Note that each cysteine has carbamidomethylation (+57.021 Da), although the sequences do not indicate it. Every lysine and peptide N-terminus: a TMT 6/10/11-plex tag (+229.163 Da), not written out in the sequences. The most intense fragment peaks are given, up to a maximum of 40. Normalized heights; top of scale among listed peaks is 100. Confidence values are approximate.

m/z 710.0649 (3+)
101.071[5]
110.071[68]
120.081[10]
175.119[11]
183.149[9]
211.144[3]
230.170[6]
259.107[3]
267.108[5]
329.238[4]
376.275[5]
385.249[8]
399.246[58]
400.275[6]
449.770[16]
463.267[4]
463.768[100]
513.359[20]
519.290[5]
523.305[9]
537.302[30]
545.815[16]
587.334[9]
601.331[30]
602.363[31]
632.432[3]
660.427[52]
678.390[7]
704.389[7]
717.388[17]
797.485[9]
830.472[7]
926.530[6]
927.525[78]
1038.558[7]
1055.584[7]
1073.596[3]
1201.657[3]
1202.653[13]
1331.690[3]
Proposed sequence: VALFHEFQPIDGSLVAR
Conf.: 99%
Theoretical neutral mass: 2127.1680 Da; Explained intensity: 89%; Order not fixed by the main ion series: G12-A16
Fragment assignments: [(101.071, "immonium Q"), (110.071, "immonium H"), (120.081, "immonium F"), (175.119, "y1"), (183.149, "internal PI-CO"), (211.144, "internal PI"), (230.170, "whole tag"), (267.108, "internal HE"), (329.238, "b1"), (399.246, "b5++"), (400.275, "b2"), (463.768, "b6++"), (513.359, "b3"), (519.290, "y10-H2O++"), (537.302, "b7++"), (601.331, "b8++"), (602.363, "y6"), (632.432, "a4"), (660.427, "b4"), (704.389, "parent-NH3+++"), (717.388, "y7"), (797.485, "b5"), (830.472, "y8"), (926.530, "b6"), (927.525, "y9"), (1038.558, "y10-NH3"), (1055.584, "y10"), (1073.596, "b7"), (1201.657, "b8"), (1202.653, "y11"), (1331.690, "y12")]

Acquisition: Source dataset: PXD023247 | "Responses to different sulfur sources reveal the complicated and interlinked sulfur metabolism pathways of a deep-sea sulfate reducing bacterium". The biological source of the sample is Oceanidesulfovibrio marinus. Sample conditions: run type: fraction series; strain: CS1; material: cells. The digestion used trypsin. Fragment spectra were generated by HCD and measured on Q Exactive Plus.